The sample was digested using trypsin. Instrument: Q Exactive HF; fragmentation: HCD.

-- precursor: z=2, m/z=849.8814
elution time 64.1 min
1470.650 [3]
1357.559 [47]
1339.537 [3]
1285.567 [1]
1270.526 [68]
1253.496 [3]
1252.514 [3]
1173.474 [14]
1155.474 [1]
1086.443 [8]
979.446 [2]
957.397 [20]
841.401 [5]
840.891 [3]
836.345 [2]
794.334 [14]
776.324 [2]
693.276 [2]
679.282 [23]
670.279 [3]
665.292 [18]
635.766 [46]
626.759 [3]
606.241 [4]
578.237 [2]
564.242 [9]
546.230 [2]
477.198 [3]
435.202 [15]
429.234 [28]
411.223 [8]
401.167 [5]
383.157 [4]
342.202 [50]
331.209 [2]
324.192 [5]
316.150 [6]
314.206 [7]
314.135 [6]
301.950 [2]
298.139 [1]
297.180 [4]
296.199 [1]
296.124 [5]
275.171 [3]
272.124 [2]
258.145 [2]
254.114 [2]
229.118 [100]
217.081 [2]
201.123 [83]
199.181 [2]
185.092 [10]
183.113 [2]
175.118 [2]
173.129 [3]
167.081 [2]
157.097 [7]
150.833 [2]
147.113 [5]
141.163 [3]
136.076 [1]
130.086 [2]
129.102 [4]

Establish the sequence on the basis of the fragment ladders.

For the precursor at m/z 849.8814 in charge state 2+, the neutral mass is 1697.748 Da.

The y series goes from the C-terminus, and its starting value is water plus a proton (19.018):
y1 147.113: +128.095 = K
y2 275.171: +128.058 = Q
y3 435.202: +160.031 = C(+57.02)
y4 564.242: +129.040 = E
y5 665.292: +101.050 = T
y6 794.334: +129.042 = E
y7 957.397: +163.063 = Y
y8 1086.443: +129.046 = E
y9 1173.474: +87.031 = S
y10 1270.526: +97.052 = P
y11 1357.559: +87.033 = S
y12 1470.650: +113.091 = L/I
MH+ minus the last y ion: 228.11 = a gap consistent with D + L/I, or E + V, or M + P, or N + N

Stepping through the b ions from the N-terminus, beginning from a proton (1.007):
b2 229.118: +228.111 = a gap consistent with D + L/I, or E + V, or M + P
b3 342.202: +113.084 = L/I
b4 429.234: +87.032 = S

The steps fix [228.111 Da]LSPSEYETEC[Carbamidomethyl]QK, where a mass stands for residues that they leave open. Mass does not tell L from I, so L stands for either.

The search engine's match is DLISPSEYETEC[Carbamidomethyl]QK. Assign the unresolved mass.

Gap 228.111 -> DL (228.111)
Whole peptide: calculated 1697.745 Da, measured 1697.748.

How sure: 0.99
Explained peaks:
b2+	229.118
a2+	201.123
y10+	1270.526
b3+	342.202
y11+	1357.559
y10++	635.766
b4+	429.234
y11++	679.282
y7+	957.397
y5+	665.292
y3+	435.202
y9+	1173.474
y6+	794.334
int(SP)	185.092
y4+	564.242
y8+	1086.443
b4-H2O+	411.223
a3+	314.206
int(SP-CO)	157.097
int(PSE)	314.135
b3-H2O+	324.192
int(PSE-H2O)	296.124
int(SPSE)	401.167
y1+	147.113
y1-H2O+	129.102
int(PSEYE)	606.241
y10-H2O++	626.759
y12+	1470.650
int(PSEY)	477.198
y10-H2O+	1252.514
y11-H2O++	670.279
y10-NH3+	1253.496
y11-H2O+	1339.537
y2+	275.171
y1-NH3+	130.086
y2-NH3+	258.145
int(SPS)	272.124
y6-H2O+	776.324
y4-H2O+	546.230
int(SPS-H2O)	254.114
y9-H2O++	578.237
int(SP-H2O)	167.081
int(SE)	217.081
imm(Y)	136.076